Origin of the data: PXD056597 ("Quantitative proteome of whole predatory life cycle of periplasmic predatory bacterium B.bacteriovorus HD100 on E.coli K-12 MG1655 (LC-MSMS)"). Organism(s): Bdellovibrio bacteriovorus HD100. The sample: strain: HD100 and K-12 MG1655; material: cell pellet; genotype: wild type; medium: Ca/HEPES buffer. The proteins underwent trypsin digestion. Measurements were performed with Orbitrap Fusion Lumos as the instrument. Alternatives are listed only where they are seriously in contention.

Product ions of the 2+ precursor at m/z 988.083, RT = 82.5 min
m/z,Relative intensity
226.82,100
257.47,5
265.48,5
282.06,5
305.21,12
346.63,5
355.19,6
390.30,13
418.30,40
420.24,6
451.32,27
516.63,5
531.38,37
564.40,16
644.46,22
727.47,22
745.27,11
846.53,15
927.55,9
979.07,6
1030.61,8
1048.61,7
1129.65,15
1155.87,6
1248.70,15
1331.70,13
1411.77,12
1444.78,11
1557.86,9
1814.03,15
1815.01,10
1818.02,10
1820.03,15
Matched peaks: [(451.32, "y1"), (564.40, "y2"), (727.47, "y3"), (927.55, "y5"), (1129.65, "y7"), (1331.70, "y9"), (1444.78, "y10"), (1557.86, "y11"), (418.30, "b1"), (531.38, "b2"), (644.46, "b3"), (846.53, "b5"), (1048.61, "b7"), (1248.70, "b9"), (1411.77, "b10"), (1030.61, "b7-18"), (390.30, "a1"), (979.07, "p-18^2+"), (305.21, "cleaved tag")]
Rank 1: (+304.21)-LIISDTTAEYLK(+304.21)
Assignment confidence: confident, 99%
Close rivals: none close
Modifications: a TMTpro tag on the N-terminus and a TMTpro tag on K12 | Monoisotopic mass: 1974.1534 Da | Explained intensity: 60% | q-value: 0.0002 | Protein match: Cell shape-determining protein MreB (mreB, Q6MMA0) | Location: 209-220 | Taxon: Bdellovibrio bacteriovorus | Residues whose order the peaks leave open: S4-D5, A8-E9